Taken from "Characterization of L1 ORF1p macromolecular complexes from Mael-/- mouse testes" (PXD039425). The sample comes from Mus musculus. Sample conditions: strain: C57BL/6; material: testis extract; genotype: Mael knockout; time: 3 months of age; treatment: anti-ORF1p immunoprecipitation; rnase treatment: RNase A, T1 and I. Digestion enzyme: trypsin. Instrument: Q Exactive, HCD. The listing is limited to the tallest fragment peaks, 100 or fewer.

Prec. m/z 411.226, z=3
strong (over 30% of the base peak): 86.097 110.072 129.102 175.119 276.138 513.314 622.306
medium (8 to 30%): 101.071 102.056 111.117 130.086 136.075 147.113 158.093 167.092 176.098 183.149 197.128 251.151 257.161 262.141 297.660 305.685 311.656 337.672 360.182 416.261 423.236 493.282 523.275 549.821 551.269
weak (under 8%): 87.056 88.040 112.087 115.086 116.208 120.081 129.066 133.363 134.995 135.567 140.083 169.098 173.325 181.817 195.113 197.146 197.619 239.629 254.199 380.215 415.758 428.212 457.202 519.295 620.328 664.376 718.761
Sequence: (cam)-HRAEAPPLQR - 0.50 or H(cam)RAEAPPLQR - 0.35
Too few site-determining ions to place the modification firmly.
From protein: Interferon-inducible double-stranded RNA-dependent protein kinase activator A (Prkra, Q9WTX2); Protein's organism: Mus musculus; Observed mass: 1230.656 Da
Ion assignments, taking the likeliest candidate: 86.097: immonium L/I, 101.071: immonium Q, 102.056: immonium E, 110.072: immonium H, 112.087: immonium R-NH3, 158.093: y_1-NH3, 167.092: a_1, 169.098: AP internal, 175.119: y_1, 176.098: b_2++, 195.113: PP internal, 257.161: y_4++, 276.138: b_4++, 305.685: y_5++, 311.656: b_5++, 360.182: b_6++, 416.261: y_3, 513.314: y_4, 519.295: y_9++, 523.275: a_4, 551.269: b_4, 622.306: b_5, 664.376: y_6-NH3